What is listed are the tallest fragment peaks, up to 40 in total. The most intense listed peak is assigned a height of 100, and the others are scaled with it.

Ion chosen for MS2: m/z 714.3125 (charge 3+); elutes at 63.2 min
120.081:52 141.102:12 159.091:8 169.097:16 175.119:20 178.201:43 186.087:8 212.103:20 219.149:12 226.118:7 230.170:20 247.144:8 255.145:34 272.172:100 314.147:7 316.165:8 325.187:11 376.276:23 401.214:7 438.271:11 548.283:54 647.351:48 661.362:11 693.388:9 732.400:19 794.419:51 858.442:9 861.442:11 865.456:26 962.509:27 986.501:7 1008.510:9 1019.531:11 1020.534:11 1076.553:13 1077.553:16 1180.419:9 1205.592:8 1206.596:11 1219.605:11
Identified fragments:
175.119 y1 +R
272.172 y2 +P
401.214 y3 +E
548.283 y4 +F
647.351 y5 +V
794.419 y6 +F
865.456 y7 +A
962.509 y8 +P
1019.531 y9 +G
1076.553 y10 +G
1205.592 y11 +E
314.147 b4
255.145 y2-NH3
141.102 int PA-CO
169.097 int PA
186.087 int GQ
212.103 int GGP
219.149 int FV-CO
226.118 int GPA
247.144 int FV
316.165 int PAF
120.081 immonium F
159.091 immonium W
1020.534 y9 13C
1077.553 y10 13C
1206.596 y11 13C
Interpretation: AGQGC(cam)EWM(ox)EGGPAFVFEPR, probable
Mods: carbamidomethylation on C5 and oxidation on M8
Molecular formula: C94H133N25O29S2
Precursor mass error: +0.7 ppm
Share of listed intensity explained: 75%
Precursor neutral mass: 2139.916 Da
Order taken from the database: A1-G4, C5-M8

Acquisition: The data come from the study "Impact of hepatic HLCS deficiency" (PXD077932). organism=Mus musculus. Experimental condition: run type: fraction series; material: liver; genotype: Hlcs floxed; time: 24 h fasted; tmt mix: eGFP-injected control and iCre-injected Hlcs liver knockout; fraction: 10. Enzymatic digestion was performed using trypsin. Tandem mass spectra were obtained on Orbitrap Fusion Lumos by means of HCD fragmentation.